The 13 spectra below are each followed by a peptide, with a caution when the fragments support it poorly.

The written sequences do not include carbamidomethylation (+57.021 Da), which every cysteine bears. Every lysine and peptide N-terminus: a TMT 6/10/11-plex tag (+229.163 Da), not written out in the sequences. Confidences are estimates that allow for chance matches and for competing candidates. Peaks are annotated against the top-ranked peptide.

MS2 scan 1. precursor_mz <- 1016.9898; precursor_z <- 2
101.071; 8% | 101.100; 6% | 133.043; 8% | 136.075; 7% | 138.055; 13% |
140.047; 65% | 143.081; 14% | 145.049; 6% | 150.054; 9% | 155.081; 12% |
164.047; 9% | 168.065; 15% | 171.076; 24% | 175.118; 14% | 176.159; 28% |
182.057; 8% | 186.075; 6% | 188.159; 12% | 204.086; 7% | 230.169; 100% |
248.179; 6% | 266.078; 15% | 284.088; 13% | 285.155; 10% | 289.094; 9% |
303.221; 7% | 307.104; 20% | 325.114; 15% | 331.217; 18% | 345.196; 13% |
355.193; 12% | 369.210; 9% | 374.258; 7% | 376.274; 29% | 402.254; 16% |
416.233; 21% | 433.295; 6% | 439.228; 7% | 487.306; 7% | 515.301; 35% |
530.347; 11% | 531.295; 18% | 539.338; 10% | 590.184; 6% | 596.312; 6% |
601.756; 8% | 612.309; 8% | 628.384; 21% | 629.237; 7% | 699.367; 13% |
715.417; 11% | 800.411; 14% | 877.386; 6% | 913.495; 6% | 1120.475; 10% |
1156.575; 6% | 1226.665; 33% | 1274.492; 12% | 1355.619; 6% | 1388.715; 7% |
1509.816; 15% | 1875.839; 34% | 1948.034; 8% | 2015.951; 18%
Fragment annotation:
y1 376.27
y2 539.34
y3 699.37
y4 800.41
y5 913.50
y7 1156.58
b1 331.22
b2 402.25
b3 531.30
b6 877.39
b8 1120.48
a1 303.22
a2 374.26
immonium C(cam) 133.04
immonium Y 136.08
whole tag 230.17
Likeliest peptide: TAEGCENQ[+0.9840]LTCYK
Assignment confidence: moderate
Alternatives: TAEGCEN[+0.9840]QLTCYK [very weak]
The peaks do not settle the modification site.

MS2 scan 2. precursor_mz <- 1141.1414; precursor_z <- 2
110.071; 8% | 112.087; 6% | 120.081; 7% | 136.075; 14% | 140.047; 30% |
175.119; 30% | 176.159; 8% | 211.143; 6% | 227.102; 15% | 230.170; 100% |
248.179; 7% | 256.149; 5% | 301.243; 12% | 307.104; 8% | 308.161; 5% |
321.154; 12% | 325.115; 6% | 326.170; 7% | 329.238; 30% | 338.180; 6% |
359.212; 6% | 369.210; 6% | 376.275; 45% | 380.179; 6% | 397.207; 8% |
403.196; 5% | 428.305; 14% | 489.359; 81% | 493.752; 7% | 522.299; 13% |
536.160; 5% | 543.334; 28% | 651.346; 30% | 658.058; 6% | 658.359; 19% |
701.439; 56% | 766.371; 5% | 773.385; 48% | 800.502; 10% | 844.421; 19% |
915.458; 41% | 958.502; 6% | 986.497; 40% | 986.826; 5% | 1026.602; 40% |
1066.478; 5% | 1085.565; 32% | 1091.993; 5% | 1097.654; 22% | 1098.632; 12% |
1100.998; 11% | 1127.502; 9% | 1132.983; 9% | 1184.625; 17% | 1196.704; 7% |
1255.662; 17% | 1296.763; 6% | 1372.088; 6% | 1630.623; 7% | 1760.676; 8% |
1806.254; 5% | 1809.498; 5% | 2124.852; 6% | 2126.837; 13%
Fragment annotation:
y1 376.28
y2 489.36
y4 701.44
y5 800.50
y7 1026.60
y9 1196.70
b1 329.24
b2 428.31
b3 543.33
b4 658.36
b5 773.39
b6 844.42
b7 915.46
b8 986.50
b9 1085.57
b10 1184.63
b11 1255.66
a1 301.24
a8 958.50
internal-PE 227.10
internal-PEV-H2O 308.16
internal-PEV 326.17
internal-VAPE 397.21
whole tag 230.17
Likeliest peptide: VVDDDAAAVVAPEVPDIK
Assignment confidence: very strong

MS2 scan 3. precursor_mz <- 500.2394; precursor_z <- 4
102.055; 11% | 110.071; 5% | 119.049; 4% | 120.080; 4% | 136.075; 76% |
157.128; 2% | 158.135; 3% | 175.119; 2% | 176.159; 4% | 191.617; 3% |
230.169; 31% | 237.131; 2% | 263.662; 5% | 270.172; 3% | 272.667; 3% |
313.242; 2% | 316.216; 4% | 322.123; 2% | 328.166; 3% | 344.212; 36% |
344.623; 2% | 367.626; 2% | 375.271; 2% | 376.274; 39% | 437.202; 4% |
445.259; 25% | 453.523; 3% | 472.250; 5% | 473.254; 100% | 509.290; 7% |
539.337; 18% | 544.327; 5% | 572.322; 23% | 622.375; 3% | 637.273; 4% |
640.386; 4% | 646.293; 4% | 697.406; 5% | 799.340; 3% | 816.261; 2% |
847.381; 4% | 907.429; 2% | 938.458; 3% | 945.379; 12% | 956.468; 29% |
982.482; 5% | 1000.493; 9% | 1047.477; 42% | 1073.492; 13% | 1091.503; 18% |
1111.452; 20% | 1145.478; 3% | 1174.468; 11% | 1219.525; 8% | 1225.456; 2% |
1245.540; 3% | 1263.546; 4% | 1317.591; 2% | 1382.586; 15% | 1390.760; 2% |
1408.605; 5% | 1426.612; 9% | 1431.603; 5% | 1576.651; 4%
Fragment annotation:
y1 376.27
y2 539.34
y2++ 270.17
y3 640.39
y4 697.41
y9 1263.55
y10 1426.61
b1 344.21
b2 473.25
b3 572.32
b6 945.38
y3-H2O 622.38
y9-H2O 1245.54
y10-H2O 1408.61
a1 316.22
a2 445.26
a3 544.33
immonium E 102.06
immonium Y 136.08
whole tag 230.17
Likeliest peptide: NEVYGDPCVGTYK, carrying a calcium ion in place of two protons (+37.947 Da) at an undetermined site
Assignment confidence: strong

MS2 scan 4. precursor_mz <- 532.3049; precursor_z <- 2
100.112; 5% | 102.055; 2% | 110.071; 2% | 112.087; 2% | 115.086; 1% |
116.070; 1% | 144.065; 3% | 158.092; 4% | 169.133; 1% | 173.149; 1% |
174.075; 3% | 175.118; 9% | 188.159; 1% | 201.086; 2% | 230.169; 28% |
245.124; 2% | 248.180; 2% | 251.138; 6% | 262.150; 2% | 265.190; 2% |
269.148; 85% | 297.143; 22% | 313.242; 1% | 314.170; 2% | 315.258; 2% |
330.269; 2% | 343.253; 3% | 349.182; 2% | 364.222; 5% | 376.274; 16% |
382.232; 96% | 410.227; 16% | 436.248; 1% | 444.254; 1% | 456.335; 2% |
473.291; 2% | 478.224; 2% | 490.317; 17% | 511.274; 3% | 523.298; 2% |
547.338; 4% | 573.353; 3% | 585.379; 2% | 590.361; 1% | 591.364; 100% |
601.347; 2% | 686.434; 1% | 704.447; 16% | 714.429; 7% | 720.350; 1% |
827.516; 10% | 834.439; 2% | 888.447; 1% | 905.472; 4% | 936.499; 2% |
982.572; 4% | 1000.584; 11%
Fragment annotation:
y1 175.12
y2 262.15
y3 349.18
y4 478.22
y6 720.35
b1 343.25
b2 456.34
b3 585.38
y1-NH3 158.09
y2-NH3 245.12
a1 315.26
immonium E 102.06
immonium R-NH3 112.09
whole tag 230.17
Likeliest peptide: LLEESSR via the M+1 peak
Assignment confidence: weak
Alternatives: LIEESSR via the M+1 peak [weak]
Leucine and isoleucine cannot be told apart here.

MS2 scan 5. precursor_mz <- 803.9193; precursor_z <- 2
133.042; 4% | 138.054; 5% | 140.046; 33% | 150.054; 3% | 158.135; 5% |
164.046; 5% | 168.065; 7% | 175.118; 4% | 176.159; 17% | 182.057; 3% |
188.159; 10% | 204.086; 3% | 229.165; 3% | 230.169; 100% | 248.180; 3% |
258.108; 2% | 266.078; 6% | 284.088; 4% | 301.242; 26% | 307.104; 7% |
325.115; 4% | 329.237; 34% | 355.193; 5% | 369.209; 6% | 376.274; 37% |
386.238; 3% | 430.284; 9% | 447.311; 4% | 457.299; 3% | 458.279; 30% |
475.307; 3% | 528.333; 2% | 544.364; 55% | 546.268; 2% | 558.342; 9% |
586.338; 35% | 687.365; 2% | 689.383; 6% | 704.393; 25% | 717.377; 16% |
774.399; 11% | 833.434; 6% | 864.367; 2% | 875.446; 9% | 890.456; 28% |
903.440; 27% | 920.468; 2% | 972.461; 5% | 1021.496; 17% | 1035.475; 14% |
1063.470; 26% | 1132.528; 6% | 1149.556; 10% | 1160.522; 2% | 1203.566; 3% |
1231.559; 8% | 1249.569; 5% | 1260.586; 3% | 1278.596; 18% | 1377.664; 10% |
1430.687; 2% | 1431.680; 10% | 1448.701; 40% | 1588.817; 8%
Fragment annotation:
y1 376.27
y2 447.31
y3 544.36
y4 704.39
y5 833.43
y6 890.46
y7 1021.50
y8 1149.56
y9 1278.60
b1 329.24
b2 458.28
b3 586.34
b4 717.38
b5 774.40
b6 903.44
b7 1063.47
b8 1160.52
b9 1231.56
y4-NH3 687.37
y8-NH3 1132.53
y9-H2O 1260.59
a1 301.24
a2 430.28
a3 558.34
a4 689.38
a6 875.45
a7 1035.48
a9 1203.57
internal-Q[+0.9840]Q 258.11
immonium C(cam) 133.04
whole tag 230.17
Likeliest peptide: VQ[+0.9840]QMGECPAK
Assignment confidence: very strong

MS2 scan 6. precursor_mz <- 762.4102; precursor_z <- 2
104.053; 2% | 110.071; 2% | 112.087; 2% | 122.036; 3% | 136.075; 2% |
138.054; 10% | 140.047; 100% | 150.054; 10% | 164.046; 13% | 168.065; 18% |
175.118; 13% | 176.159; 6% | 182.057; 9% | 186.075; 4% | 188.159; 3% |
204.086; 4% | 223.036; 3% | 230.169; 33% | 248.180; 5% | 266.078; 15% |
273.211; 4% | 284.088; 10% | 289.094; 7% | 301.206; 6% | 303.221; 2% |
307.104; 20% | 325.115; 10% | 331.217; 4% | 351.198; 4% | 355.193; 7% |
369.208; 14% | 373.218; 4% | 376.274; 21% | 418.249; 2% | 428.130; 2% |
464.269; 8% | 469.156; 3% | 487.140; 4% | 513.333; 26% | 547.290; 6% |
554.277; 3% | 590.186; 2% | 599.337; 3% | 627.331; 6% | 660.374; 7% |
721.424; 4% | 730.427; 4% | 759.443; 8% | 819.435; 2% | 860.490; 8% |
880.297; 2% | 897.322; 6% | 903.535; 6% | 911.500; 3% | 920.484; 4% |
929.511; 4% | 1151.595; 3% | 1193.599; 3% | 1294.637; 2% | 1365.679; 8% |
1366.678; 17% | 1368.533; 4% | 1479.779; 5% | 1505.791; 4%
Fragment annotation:
y1 175.12
y3 373.22
b1 331.22
b2 418.25
b6 819.44
b7 920.48
a1 303.22
immonium M 104.05
immonium R-NH3 112.09
whole tag 230.17
Likeliest peptide: TSNTSVTMVPTR via the M+1 peak
Assignment confidence: moderate

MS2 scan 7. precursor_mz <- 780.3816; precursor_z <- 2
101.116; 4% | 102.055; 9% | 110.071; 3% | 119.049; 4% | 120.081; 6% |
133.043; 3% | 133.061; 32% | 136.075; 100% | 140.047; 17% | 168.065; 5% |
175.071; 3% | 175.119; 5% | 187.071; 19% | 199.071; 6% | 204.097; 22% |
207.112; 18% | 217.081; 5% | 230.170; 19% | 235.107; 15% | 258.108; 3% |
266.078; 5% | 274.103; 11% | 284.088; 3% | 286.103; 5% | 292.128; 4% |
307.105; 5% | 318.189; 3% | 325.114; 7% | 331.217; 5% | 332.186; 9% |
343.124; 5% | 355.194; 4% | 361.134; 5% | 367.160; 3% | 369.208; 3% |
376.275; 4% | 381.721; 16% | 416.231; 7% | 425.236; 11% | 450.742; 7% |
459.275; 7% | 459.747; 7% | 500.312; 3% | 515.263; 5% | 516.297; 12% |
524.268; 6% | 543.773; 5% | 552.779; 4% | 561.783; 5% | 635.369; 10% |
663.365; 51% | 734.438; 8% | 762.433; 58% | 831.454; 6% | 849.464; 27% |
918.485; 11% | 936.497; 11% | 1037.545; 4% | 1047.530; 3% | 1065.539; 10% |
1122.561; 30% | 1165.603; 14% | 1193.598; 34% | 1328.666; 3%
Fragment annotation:
y1 133.06
y2 204.10
y3 367.16
b1 331.22
b2 459.28
b3 516.30
b4 663.37
b5 762.43
b6 849.46
b7 936.50
b8 1065.54
b9 1122.56
b10 1193.60
y2-NH3 187.07
b6-H2O 831.45
b7-H2O 918.49
b8-H2O 1047.53
a4 635.37
a5 734.44
a8 1037.55
a10 1165.60
internal-SS 175.07
internal-SE-H2O 199.07
internal-AY-CO 207.11
internal-SE 217.08
internal-AY 235.11
internal-EGA 258.11
internal-SEG 274.10
internal-GAY 292.13
internal-SSEG 361.13
immonium E 102.06
immonium F 120.08
immonium Y 136.08
whole tag 230.17
Likeliest peptide: TQGFVSSEGAYAN
Assignment confidence: very strong

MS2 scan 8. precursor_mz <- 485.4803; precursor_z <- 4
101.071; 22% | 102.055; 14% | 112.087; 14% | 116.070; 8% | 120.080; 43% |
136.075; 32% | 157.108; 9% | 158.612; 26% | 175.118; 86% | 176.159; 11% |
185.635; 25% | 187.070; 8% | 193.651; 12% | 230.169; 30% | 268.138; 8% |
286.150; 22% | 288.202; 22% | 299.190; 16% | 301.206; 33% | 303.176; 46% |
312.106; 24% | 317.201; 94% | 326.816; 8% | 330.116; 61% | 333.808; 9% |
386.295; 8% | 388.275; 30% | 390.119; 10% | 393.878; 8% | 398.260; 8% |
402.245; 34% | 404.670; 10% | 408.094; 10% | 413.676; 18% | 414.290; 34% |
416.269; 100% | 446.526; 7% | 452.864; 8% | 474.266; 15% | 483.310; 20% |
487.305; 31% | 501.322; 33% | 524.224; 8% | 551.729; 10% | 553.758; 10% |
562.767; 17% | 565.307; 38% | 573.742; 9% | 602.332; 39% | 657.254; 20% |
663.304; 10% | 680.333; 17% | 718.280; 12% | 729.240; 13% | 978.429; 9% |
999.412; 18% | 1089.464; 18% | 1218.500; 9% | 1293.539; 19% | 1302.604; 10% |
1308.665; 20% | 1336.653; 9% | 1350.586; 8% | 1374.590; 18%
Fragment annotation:
y1 175.12
y2 303.18
y3 402.25
y4 565.31
y5 680.33
b1 317.20
b2 416.27
b3 487.31
b4 602.33
b7 999.41
b10 1374.59
y1-H2O 157.11
y2-NH3 286.15
y5-NH3 663.30
y8-H2O 1089.46
y9-H2O 1218.50
y11-NH3++ 718.28
b2-H2O 398.26
a2 388.28
internal-AD 187.07
immonium Q 101.07
immonium E 102.06
immonium R-NH3 112.09
immonium F 120.08
immonium Y 136.08
whole tag 230.17
Likeliest peptide: SVADTEEFIDYVQR + a calcium ion in place of two protons (+37.947 Da) (site open)
Assignment confidence: strong

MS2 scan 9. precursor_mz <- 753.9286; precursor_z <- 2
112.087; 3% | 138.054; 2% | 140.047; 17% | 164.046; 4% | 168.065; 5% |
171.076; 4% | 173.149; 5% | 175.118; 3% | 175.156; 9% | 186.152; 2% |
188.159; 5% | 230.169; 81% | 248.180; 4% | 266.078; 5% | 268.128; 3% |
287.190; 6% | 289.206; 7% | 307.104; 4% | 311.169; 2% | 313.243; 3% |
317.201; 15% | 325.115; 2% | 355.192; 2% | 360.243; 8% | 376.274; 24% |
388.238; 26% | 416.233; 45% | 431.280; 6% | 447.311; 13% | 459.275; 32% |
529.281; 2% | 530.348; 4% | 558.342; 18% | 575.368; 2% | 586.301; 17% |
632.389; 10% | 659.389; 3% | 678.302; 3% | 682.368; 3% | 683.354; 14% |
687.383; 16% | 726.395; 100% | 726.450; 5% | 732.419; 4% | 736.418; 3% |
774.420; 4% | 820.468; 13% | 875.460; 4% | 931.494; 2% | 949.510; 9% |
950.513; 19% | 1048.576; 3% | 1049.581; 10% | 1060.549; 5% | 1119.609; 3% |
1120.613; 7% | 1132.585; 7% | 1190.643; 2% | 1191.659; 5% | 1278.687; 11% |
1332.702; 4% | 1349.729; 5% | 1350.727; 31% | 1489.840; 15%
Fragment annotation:
y1 376.27
y2 447.31
y3 575.37
y4 632.39
y6 820.47
y7 949.51
y8 1048.58
y9 1119.61
y10 1190.64
b1 317.20
b2 388.24
b3 459.28
b4 558.34
b5 687.38
b6 774.42
b7 875.46
b9 1060.55
y7-H2O 931.49
a1 289.21
a2 360.24
a3 431.28
a4 530.35
a5 659.39
whole tag 230.17
Likeliest peptide: SAAVESTGQAK
Assignment confidence: very strong

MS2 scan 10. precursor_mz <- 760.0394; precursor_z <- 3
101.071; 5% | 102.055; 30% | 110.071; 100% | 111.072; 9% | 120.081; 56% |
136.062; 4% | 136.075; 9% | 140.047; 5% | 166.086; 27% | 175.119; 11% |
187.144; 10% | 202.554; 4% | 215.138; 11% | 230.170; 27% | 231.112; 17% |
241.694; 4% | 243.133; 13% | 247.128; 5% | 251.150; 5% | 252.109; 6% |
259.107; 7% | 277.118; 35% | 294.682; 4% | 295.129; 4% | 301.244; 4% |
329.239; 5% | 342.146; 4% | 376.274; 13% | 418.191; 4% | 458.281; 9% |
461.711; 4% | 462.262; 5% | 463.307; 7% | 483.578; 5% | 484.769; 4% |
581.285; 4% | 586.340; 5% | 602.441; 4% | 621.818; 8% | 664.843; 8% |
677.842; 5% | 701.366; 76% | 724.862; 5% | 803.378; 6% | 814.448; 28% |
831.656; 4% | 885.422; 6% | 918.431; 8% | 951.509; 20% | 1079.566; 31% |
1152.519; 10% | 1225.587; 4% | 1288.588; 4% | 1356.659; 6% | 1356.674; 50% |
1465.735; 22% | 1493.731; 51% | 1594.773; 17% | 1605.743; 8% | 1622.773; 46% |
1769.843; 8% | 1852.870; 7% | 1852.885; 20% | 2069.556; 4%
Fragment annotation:
y1 166.09
y2 295.13
b1 329.24
b2 458.28
b3 586.34
b4 701.37
b5 814.45
b6 951.51
b7 1079.57
b8++ 621.82
b9 1356.67
b10 1493.73
b11 1622.77
b12 1769.84
b12++ 885.42
y2-H2O 277.12
b11-NH3 1605.74
b11-NH3++ 803.38
b13-H2O 1852.89
a1 301.24
a10 1465.74
a11 1594.77
internal-TL-CO 187.14
internal-TL 215.14
internal-LE 243.13
internal-LH 251.15
internal-NH 252.11
immonium Q 101.07
immonium E 102.06
immonium H 110.07
immonium F 120.08
immonium Y 136.08
whole tag 230.17
Likeliest peptide: VEQDLHQYNHEFTLEF
Assignment confidence: very strong

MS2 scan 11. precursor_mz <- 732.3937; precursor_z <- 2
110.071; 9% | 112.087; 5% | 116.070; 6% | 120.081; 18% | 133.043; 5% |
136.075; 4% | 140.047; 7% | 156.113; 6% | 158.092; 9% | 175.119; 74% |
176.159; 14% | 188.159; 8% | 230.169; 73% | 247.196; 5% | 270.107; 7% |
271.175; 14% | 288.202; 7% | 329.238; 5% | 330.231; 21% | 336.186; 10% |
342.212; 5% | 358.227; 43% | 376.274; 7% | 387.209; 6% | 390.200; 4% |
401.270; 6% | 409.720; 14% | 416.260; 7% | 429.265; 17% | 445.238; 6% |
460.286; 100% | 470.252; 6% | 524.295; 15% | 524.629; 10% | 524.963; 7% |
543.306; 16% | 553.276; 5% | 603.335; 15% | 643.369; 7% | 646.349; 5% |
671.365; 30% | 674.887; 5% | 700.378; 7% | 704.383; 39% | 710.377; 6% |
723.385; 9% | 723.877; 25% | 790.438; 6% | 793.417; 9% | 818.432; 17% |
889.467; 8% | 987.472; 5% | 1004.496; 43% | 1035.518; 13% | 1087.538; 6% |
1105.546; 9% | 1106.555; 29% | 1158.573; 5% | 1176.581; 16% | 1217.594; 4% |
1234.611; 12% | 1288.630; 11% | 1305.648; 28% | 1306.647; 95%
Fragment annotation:
y1 175.12
y2 288.20
y4 460.29
y6 646.35
y7 793.42
y9 1035.52
y10 1106.56
b1 358.23
b2 429.27
b3 543.31
b4 671.37
b5 818.43
b6 889.47
b7 1004.50
b8 1105.55
b9 1176.58
y1-NH3 158.09
y2-NH3 271.18
y3-NH3 342.21
b7-NH3 987.47
b8-H2O 1087.54
b9-H2O 1158.57
a1 330.23
a2 401.27
a4 643.37
a5 790.44
p-H2O++ 723.39
p-NH3++ 723.88
immonium R-NH3 112.09
immonium F 120.08
whole tag 230.17
Likeliest peptide: QANQFADTAIR
Assignment confidence: very strong

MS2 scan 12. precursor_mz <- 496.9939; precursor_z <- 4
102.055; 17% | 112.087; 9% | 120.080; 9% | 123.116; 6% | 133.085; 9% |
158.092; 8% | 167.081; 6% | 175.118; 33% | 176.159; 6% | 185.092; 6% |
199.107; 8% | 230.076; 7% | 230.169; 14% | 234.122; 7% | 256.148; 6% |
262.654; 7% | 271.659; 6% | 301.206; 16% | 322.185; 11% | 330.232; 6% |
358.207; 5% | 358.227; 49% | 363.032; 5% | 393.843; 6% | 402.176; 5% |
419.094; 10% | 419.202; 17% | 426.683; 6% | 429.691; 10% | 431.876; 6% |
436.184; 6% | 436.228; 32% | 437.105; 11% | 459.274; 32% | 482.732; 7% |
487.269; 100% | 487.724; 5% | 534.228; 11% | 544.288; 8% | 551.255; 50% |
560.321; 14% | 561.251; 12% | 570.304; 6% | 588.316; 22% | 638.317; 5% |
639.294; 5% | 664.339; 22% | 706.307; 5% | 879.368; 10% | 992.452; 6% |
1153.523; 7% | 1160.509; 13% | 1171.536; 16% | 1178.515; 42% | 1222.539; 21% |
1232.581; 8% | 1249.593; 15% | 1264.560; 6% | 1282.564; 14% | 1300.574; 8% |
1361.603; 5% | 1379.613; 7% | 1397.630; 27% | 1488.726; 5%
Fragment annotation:
y1 175.12
y2 322.19
y3 436.23
y4 551.26
y5 664.34
y10 1171.54
y12 1397.63
b1 301.21
b2 358.23
b3 487.27
b4 588.32
b10 1222.54
y1-NH3 158.09
y3-NH3 419.20
y4-NH3 534.23
b4-H2O 570.30
a2 330.23
a3 459.27
a4 560.32
internal-TP 199.11
internal-DN 230.08
immonium E 102.06
immonium R-NH3 112.09
immonium F 120.08
whole tag 230.17
Likeliest peptide: AGETPEALEGVIDNFR with a potassium ion in place of a proton (+37.956 Da) (unlocalised)
Assignment confidence: strong

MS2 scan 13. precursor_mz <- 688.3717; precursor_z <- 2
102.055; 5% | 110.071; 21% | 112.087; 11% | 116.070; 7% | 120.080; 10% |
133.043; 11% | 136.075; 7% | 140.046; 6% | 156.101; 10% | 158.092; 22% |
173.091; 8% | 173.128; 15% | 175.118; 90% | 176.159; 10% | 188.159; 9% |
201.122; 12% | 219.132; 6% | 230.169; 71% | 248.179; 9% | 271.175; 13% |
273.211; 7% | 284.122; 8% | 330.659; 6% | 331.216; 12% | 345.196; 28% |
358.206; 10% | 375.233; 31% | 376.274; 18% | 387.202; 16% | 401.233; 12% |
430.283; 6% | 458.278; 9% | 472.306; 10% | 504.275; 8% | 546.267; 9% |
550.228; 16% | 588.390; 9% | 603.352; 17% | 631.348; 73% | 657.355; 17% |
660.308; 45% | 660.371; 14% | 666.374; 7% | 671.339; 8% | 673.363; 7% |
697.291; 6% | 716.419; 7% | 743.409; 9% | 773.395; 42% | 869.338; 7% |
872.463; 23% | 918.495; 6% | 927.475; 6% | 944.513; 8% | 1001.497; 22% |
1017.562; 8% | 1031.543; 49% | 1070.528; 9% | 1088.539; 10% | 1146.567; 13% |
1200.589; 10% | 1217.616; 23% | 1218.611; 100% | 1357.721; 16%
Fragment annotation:
y1 175.12
y3 375.23
y4 504.28
y8 944.51
y9 1031.54
b1 345.20
b3 546.27
b4 660.31
b5 773.40
b6 872.46
b7 1001.50
b8 1088.54
y1-NH3 158.09
y2-NH3 271.18
y3-NH3 358.21
b8-H2O 1070.53
immonium E 102.06
immonium R-NH3 112.09
whole tag 230.17
Likeliest peptide: DSNNLVESLR
Assignment confidence: very strong

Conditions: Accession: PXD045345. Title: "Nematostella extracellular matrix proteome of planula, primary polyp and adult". Sample organism: Nematostella vectensis. The sample was digested using trypsin. MS/MS acquired on Q Exactive.